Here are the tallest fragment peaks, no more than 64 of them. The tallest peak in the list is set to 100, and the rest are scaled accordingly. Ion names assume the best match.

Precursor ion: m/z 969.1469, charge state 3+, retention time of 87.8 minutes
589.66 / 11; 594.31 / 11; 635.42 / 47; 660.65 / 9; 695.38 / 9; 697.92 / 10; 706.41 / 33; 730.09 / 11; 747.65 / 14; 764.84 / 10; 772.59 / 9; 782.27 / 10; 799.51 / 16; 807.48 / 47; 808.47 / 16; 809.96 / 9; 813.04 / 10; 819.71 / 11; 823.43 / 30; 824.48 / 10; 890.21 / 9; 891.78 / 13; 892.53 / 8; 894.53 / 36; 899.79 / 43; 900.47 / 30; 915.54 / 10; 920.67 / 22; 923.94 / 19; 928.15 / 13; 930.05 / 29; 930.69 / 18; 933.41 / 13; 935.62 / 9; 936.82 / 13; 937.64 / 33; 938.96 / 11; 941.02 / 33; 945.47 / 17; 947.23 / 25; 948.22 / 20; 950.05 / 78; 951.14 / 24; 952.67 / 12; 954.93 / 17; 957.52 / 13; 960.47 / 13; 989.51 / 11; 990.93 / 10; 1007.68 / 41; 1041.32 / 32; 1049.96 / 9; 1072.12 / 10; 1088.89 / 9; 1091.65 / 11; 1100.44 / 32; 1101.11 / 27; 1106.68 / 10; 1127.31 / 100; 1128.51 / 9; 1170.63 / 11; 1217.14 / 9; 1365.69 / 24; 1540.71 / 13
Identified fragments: 635.42 -> y3, 706.41 -> y4, 807.48 -> y5, 920.67 -> y6, 1007.68 -> y7, 1106.68 -> y8, 1365.69 -> y11, 747.65 -> y12++, 594.31 -> b4, 695.38 -> b5, 823.43 -> b6, 894.53 -> b7, 1540.71 -> b14, 799.51 -> b15++, 900.47 -> b17++, 950.05 -> b18++, 1049.96 -> b20++, 1100.44 -> b21++, 697.92 -> b13-H2O++, 941.02 -> b18-H2O++, 1091.65 -> b21-H2O++, 1127.31 -> b22-H2O++, 808.47 -> y5 M+1, 824.48 -> b6 M+1
ID: [+229.1629]-GGSYTQAASSDSAQGSDVSLTAC[+57.0215]K[+229.1629]V
Reliability: high
Also possible: none
Monoisotopic mass: 2904.4177 Da | Error: +0.4 ppm | Explained intensity: 53% | Cleavages seen: 13 of 24 | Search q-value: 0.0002 | Protein: HLA class I histocompatibility antigen, A alpha chain (HLA-A, P04439) | Observed mass: 2904.419 Da | Stretches of unproven order: G1-Y4, A8-A13, S16-D17, C23-V25

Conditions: The analysed material came from Homo sapiens. The peptides result from digestion with trypsin. Mass spectrometer: Orbitrap Fusion Lumos. Fragmentation method: CID. Fragments were measured at unit resolution, so match them within 0.5 m/z.